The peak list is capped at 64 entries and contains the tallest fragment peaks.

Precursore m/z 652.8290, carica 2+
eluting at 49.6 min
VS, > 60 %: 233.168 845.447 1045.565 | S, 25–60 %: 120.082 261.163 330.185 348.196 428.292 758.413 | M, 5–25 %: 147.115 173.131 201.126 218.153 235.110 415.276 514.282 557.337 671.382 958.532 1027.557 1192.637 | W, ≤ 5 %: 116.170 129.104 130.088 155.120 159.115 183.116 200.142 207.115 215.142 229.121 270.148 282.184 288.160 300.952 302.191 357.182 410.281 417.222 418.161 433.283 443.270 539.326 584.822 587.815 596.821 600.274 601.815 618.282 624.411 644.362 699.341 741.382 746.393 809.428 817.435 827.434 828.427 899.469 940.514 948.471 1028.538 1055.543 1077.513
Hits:
  AGVEMAAWDAVGK	90%
Modifications: none | Formula: C57H89N15O18S | Calculated mass: 1303.6231 Da | Precursor mass error: +15.6 ppm | Bonds covered: 5 of 12
Interpreted peaks: y1-H2O (129.10), y1-NH3 (130.09), y1 (147.12), a3 (200.14), b4 (357.18), y7 (746.39), y8 (817.44), y9 (948.47), y10 (1077.51)

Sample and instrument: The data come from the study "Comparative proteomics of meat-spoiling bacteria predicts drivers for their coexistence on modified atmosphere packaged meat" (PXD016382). Experimental condition: material: bacterial cells; medium: meat simulation medium; time: exponential growth phase. The protease here was trypsin. Spectra were recorded on Q Exactive HF-X using HCD fragmentation.